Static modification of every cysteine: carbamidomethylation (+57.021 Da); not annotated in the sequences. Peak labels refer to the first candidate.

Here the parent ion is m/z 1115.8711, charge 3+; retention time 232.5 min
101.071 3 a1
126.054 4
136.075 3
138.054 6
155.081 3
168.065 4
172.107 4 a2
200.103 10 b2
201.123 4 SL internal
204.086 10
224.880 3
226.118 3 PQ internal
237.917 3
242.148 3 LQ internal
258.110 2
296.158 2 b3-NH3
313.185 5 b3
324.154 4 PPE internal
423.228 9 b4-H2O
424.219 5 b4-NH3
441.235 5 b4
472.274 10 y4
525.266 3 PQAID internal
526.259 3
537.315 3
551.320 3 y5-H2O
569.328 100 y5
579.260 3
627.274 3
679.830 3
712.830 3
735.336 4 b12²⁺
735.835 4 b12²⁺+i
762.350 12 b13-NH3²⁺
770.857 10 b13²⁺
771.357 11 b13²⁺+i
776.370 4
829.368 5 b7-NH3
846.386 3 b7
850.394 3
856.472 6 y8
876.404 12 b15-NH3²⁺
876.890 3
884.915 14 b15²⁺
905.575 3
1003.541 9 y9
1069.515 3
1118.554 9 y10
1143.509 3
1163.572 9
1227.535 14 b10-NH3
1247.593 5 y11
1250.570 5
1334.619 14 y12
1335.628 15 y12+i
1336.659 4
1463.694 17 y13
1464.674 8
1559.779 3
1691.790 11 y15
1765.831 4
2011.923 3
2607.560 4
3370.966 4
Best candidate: QALQEEFFHNPQAIDIESEDFSSLPPEVK with an M+1 precursor - 0.90
Mods: none | Backbone bonds with an ion: 16 of 28 | Source protein: DNA excision repair protein ERCC-5 (ERCC5, P28715)

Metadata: This sample is of Homo sapiens origin. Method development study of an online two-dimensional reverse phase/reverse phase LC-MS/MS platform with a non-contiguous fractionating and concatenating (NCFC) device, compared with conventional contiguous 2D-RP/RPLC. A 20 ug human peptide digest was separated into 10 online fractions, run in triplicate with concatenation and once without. Recorded for this sample: fraction: 03. Protease for the digest: trypsin. Peptide fragmentation: HCD.